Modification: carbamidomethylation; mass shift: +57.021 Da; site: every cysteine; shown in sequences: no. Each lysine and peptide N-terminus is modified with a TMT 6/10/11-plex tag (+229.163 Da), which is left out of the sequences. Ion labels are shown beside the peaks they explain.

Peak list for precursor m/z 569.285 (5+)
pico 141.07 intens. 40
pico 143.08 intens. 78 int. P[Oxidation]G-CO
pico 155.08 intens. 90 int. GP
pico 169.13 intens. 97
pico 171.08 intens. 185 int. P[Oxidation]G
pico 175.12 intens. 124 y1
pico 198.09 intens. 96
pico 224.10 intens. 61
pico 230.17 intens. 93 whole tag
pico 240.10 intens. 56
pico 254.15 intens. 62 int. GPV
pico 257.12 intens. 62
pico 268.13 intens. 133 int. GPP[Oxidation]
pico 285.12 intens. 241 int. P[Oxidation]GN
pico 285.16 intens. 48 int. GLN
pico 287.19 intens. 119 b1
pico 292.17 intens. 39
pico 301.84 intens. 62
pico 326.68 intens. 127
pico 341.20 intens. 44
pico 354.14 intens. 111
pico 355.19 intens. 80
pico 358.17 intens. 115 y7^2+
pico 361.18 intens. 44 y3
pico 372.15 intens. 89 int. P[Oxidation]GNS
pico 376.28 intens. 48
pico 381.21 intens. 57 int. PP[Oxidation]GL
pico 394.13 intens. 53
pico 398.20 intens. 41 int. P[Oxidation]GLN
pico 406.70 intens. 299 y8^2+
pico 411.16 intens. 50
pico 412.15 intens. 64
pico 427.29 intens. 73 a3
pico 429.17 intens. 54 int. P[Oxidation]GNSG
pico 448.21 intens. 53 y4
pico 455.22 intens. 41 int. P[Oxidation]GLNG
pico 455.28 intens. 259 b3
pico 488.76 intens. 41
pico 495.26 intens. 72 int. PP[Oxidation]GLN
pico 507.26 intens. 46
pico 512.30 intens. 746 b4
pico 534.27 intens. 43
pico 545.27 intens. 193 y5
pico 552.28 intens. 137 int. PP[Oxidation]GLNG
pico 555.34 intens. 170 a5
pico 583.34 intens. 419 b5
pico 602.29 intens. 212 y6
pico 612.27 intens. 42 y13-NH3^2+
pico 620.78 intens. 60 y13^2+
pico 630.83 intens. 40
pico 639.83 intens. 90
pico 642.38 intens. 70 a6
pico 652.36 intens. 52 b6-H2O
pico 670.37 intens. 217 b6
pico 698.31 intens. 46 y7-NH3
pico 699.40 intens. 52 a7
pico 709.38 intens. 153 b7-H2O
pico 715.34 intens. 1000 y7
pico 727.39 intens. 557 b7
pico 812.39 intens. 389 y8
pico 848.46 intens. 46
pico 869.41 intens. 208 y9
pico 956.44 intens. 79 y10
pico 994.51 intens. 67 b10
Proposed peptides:
#1 GPAGASGPP[Oxidation]GLNGPVGAP[Oxidation]GNSGPP[Oxidation]GPSGER (0.65)

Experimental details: organism=Haliotis discus hannai. The sample: run type: fraction series; material: cerebral ganglion; time of day: 00:00 (group D) and 12:00 (group L) mixed in TMT set. Digestion protease: trypsin. Spectra were acquired by HCD fragmentation; the instrument was LTQ FT.